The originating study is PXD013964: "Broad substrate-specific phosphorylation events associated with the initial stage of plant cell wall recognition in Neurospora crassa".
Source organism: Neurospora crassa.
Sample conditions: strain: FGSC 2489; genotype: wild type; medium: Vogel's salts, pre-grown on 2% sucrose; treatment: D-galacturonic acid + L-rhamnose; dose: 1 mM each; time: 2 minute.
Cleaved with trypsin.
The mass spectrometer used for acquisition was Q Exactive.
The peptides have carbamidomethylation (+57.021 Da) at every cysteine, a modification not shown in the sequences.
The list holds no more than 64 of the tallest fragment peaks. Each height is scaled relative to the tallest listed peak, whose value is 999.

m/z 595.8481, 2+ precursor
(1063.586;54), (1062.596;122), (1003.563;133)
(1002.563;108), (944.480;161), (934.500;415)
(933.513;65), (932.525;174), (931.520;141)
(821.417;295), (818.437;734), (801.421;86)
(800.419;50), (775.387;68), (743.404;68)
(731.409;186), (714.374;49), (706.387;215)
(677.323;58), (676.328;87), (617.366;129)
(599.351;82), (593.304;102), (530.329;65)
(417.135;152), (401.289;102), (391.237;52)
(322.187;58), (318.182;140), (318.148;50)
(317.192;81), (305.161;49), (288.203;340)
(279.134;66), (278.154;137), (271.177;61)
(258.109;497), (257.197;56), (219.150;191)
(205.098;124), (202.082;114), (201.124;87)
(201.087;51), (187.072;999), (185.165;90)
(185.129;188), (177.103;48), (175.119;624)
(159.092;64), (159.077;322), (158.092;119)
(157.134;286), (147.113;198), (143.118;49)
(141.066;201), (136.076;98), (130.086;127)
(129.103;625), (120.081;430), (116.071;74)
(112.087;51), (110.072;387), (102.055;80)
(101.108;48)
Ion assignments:
y1	175.119
y3	317.192
y5	593.304
y6	706.387
y7	821.417
y8	934.500
y9	1062.596
b2	257.197
y1-17	158.092
a1	101.108
immonium E	102.055
immonium R-17	112.087
immonium F	120.081
Putative peptide: KKLDIFEAAR
Confidence: high, 99%
Other candidates: n/a
Molecular formula: C54H91N15O15
Theoretical neutral mass: 1189.6819 Da
Share of listed intensity explained: 24%
Bonds covered: 7 of 9
Protein's organism: Neurospora crassa